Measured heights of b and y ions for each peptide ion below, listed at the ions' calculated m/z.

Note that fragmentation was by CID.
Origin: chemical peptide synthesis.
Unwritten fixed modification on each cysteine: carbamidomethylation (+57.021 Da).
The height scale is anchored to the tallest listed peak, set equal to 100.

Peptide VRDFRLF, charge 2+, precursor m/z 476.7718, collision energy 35
(166.086 13) y1
(256.177 12) b2
(279.170 15) y2
(337.690 62) b5++
(371.204 94) b3
(394.232 18) b6++
(427.238 6) y6++
(435.271 13) y3
(518.272 5) b4
(582.340 100) y4
(674.373 1) b5
(697.367 39) y5
(787.457 4) b6

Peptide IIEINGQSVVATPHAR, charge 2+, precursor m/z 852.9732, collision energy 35
(246.156 1) y2
(356.218 10) b3
(383.215 3) y3
(425.748 2) y8++
(469.302 6) b4
(480.268 100) y4
(561.804 2) y11++
(581.315 54) y5
(583.345 5) b5
(618.826 5) y12++
(640.366 6) b6
(652.353 67) y6
(675.368 17) y13++
(739.889 24) y14++
(751.421 64) y7
(765.917 1) b15++
(768.425 7) b7
(796.431 5) y15++
(937.521 41) y9
(954.525 9) b9
(1053.594 12) b10
(1065.580 10) y10
(1122.601 28) y11
(1124.631 14) b11
(1225.679 16) b12
(1236.644 34) y12
(1349.728 6) y13
(1459.790 5) b14
(1478.771 4) y14
(1530.828 6) b15

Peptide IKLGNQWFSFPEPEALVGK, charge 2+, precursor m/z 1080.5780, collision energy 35
(355.270 1) b3
(412.292 2) b4
(416.287 5) y4
(487.324 9) y5
(526.335 2) b5
(537.790 2) b9++
(587.311 1) y11++
(616.366 1) y6
(654.393 6) b6
(660.845 1) y12++
(713.419 45) y7
(724.372 1) b12++
(753.885 2) y13++
(817.914 2) y14++
(837.420 1) b14++
(840.473 15) b7
(842.462 4) y8
(872.938 4) b15++
(874.936 7) y15++
(903.446 2) y16++
(929.480 7) b16++
(939.515 100) y9
(959.989 8) y17++
(979.015 9) b17++
(987.541 23) b8
(1007.525 4) b18++
(1024.036 10) y18++
(1086.583 8) y10
(1173.615 50) y11
(1221.641 57) b10
(1318.694 3) b11
(1320.683 46) y12
(1447.737 40) b12
(1506.763 27) y13
(1544.790 1) b13
(1634.821 4) y14
(1673.832 6) b14
(1744.869 6) b15
(1748.864 4) y15
(1805.886 8) y16
(1857.953 12) b16
(1918.970 5) y17
(1957.022 13) b17

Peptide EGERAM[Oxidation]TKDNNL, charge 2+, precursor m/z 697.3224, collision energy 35
(246.145 6) y2
(316.114 3) b3
(345.647 10) b6++
(360.188 7) y3
(460.219 3) b8++
(461.719 1) y8++
(472.215 14) b4
(475.215 3) y4
(517.732 9) b9++
(539.769 23) y9++
(543.252 13) b5
(574.754 36) b10++
(603.310 28) y5
(604.290 26) y10++
(631.775 58) b11++
(632.801 100) y11++
(690.288 13) b6
(704.357 6) y6
(791.335 19) b7
(851.393 10) y7
(919.430 26) b8
(922.430 9) y8
(1034.457 19) b9
(1078.531 1) y9
(1148.500 4) b10

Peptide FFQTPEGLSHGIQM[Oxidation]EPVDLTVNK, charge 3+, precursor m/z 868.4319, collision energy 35
(295.144 4) b2
(360.224 1) y3
(423.203 5) b3
(443.256 1) y8++
(461.272 2) y4
(524.250 9) b4
(574.356 4) y5
(581.295 2) y10++
(645.324 4) y11++
(657.828 2) b12++
(689.383 3) y6
(721.857 2) b13++
(730.377 1) y13++
(788.451 2) y7
(795.375 3) b14++
(798.906 2) y14++
(842.422 11) y15++
(859.896 5) b15++
(885.504 14) y8
(898.964 1) y16++
(920.451 2) b8
(927.475 7) y17++
(991.996 3) y18++
(1014.547 3) y9
(1015.470 3) b18++
(1040.523 100) y19++
(1072.012 1) b19++
(1091.046 48) y20++
(1122.536 2) b20++
(1155.076 24) y21++
(1161.582 4) y10
(1172.070 1) b21++
(1289.641 2) y11
(1314.648 3) b12